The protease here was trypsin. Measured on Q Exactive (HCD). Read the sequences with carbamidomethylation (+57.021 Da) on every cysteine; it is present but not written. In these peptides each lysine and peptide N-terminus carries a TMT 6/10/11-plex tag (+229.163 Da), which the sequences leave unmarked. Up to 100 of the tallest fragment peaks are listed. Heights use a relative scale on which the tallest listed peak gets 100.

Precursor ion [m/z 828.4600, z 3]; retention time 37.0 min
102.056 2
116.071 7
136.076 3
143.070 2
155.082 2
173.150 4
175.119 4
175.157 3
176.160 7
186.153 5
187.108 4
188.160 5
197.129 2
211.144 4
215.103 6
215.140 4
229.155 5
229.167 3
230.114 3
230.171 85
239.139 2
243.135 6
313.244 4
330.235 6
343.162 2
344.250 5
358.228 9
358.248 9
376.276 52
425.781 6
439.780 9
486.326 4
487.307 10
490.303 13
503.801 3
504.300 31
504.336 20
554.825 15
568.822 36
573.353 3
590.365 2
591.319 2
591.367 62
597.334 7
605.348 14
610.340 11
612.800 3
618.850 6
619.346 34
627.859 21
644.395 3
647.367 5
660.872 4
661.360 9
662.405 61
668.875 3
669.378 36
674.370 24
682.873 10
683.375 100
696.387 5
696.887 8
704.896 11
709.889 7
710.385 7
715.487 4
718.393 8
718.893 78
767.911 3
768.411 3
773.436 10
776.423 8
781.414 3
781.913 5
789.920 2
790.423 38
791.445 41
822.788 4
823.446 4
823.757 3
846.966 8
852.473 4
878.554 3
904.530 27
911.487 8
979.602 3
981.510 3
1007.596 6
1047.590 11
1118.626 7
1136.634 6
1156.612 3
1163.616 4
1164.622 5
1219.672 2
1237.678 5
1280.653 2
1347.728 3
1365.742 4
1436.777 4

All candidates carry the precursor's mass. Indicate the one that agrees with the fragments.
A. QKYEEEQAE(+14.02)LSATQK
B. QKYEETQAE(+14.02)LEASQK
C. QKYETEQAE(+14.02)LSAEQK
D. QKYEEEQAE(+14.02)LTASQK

Selected: B, QKYEETQAE(+14.02)LEASQK.

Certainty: 0.90
Assignments: 102.056 (imm(E)) | 136.076 (imm(Y)) | 187.108 (internal-AE(+14.02)-CO) | 215.103 (internal-AE(+14.02)) | 215.140 (internal-LE-CO) | 230.114 (internal-TQ) | 230.171 (intact tag) | 243.135 (internal-LE) | 330.235 (a1) | 343.162 (internal-QAE(+14.02)) | 358.228 (b1) | 358.248 (b2++) | 376.276 (y1) | 439.780 (b3++) | 486.326 (y2-H2O) | 487.307 (y2-NH3) | 504.300 (b4++) | 504.336 (y2) | 568.822 (b5++) | 573.353 (y3-H2O) | 591.367 (y3) | 610.340 (b6-H2O++) | 619.346 (b6++) | 644.395 (y4-H2O) | 662.405 (y4) | 674.370 (y10++) | 683.375 (b7++) | 709.889 (b8-H2O++) | 710.385 (b8-NH3++) | 715.487 (b2) | 718.893 (b8++) | 773.436 (y5-H2O) | 781.414 (b9-H2O++) | 781.913 (b9-NH3++) | 790.423 (b9++) | 791.445 (y5) | 822.788 (p-NH3+++) | 846.966 (b10++) | 878.554 (b3) | 904.530 (y6) | 911.487 (b11++) | 979.602 (a4) | 981.510 (b13-H2O++) | 1007.596 (b4) | 1047.590 (y7) | 1118.626 (y8) | 1136.634 (b5) | 1219.672 (b6-H2O) | 1237.678 (b6) | 1347.728 (y10) | 1365.742 (b7) | 1436.777 (b8)